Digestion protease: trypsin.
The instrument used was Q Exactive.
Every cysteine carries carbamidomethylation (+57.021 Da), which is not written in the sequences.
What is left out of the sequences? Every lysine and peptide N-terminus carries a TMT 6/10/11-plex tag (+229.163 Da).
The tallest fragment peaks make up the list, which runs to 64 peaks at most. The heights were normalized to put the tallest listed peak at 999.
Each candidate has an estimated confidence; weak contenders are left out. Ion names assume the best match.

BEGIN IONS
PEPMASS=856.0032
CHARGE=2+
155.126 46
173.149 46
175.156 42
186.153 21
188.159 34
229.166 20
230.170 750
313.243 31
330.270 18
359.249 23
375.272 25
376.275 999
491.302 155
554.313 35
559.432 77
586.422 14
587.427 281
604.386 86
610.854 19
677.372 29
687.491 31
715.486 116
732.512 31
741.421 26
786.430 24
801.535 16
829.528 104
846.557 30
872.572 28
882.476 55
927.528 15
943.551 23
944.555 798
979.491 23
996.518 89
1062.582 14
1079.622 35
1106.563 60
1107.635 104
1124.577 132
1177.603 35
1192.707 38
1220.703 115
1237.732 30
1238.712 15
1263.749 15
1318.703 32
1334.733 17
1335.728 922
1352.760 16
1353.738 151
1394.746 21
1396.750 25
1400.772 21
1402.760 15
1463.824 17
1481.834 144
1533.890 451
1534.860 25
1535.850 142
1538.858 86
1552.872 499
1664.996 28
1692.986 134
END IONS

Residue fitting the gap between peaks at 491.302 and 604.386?
Observed 113.084, residue mass 113.084, matched to leucine or isoleucine (L/I).

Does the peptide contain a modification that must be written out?
No.

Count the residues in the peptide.
8 amino acid residues.

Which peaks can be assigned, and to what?
* 376.275 = y1 +K
* 491.302 = y2 +D
* 604.386 = y3 +L
* 882.476 = y5 +DY
* 996.518 = y6 +N
* 1124.577 = y7 +Q
* 587.427 = b1 +K
* 715.486 = b2 +Q
* 829.528 = b3 +N
* 944.555 = b4 +D
* 554.313 = b5^2 +Y
* 1220.703 = b6 +L
* 610.854 = b6^2
* 1335.728 = b7 +D
* 359.249 = y1-NH3
* 979.491 = y6-NH3
* 1106.563 = y7-H2O
* 927.528 = b4-NH3
* 1318.703 = b7-NH3
* 559.432 = a1
* 687.491 = a2
* 801.535 = a3
* 1192.707 = a6
* 230.170 = intact tag

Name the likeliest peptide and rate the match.
KQNDYLDK
Conf.: 99%

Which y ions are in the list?
y1, y2, y3, y5, y6 and y7.

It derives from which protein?
Protein translocase subunit SecA 1 (secA1, Q99VM2), residues 59 to 66.

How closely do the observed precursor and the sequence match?
m/z calculated: 856.0033. Resulting error: -0.1 ppm.

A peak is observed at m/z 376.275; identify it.
It is y1 at m/z 376.275: the last residue (K), charge 1+.